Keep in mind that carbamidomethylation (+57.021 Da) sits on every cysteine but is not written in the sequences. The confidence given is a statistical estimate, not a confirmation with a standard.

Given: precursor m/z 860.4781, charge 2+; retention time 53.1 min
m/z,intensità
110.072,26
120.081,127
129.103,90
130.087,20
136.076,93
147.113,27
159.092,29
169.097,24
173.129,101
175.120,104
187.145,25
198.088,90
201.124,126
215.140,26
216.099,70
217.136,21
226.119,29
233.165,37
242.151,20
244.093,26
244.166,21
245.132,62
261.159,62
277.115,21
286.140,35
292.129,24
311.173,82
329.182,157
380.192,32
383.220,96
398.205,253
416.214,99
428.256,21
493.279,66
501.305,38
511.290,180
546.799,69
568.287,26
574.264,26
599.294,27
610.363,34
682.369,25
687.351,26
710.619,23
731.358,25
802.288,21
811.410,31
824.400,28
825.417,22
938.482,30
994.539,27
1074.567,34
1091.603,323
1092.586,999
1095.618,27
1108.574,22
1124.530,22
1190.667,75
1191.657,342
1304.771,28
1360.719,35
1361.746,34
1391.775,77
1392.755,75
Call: SIQSIVPALEIAN[Deamidated]AHR, 0.99
PTMs: deamidation on N13
Chemical formula: C75H126N22O24
Mass error: +5.9 ppm
Cleavages seen: 9 of 15
Protein match: 60 kDa heat shock protein, mitochondrial (HSPD1, P10809)
Protein positions: 253-268
Protein's organism: Homo sapiens
Observed mass: 1718.942 Da
Peak assignments:
175.120,y1
383.220,y3
682.369,y6
811.410,y7
1092.586,y10
546.799,y10 2+
1191.657,y11
1391.775,y13
201.124,b2
329.182,b3
416.214,b4
1074.567,y10-H2O
311.173,b3-H2O
398.205,b4-H2O
511.290,b5-H2O
610.363,b6-H2O
173.129,a2
169.097,internal-PA
198.088,internal-QS-H2O
216.099,internal-QS
242.151,internal-IQ
428.256,internal-QSIV
110.072,H immonium

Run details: Biological source: Homo sapiens. Frag. method: HCD.